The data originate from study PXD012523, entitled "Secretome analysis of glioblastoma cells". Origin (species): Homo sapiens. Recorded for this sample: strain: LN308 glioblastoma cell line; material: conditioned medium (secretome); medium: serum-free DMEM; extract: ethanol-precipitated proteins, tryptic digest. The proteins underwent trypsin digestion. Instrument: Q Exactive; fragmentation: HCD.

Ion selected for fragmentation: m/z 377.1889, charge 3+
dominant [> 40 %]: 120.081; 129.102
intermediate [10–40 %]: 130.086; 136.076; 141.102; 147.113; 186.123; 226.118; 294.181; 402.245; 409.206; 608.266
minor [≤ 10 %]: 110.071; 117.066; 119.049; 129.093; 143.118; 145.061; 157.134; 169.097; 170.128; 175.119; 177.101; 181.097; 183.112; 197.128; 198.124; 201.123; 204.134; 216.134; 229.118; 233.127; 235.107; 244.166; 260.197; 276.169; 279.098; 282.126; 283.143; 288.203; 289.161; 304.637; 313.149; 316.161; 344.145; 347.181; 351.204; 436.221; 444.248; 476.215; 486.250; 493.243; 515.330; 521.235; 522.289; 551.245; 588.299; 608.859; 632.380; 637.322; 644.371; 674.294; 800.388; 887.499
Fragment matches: imm(F) = 120.081 | y1-H2O = 129.102 | y2 = 294.181 | imm(Y) = 136.076 | y1 = 147.113 | y1-NH3 = 130.086 | y3 = 409.206 | b5 = 608.266 | internal GK = 186.123 | b3-NH3 = 313.149 | b1 = 145.061 | a1 = 117.066 | internal DL-CO = 201.123 | y2-H2O = 276.169 | y4 = 522.289 | internal DL = 229.118 | y6 = 800.388 | b4 = 493.243 | b5++ = 304.637 | y5 = 637.322 | b4-NH3 = 476.215 | internal YD = 279.098 | internal DLD = 344.145
Shortlist:
1) [Carbamidomethyl]-SGKYDLDFK (confidence 60%)
2) SGK[Carbamidomethyl]YDLDFK (confidence 30%)
Neutral mass: 1128.545 Da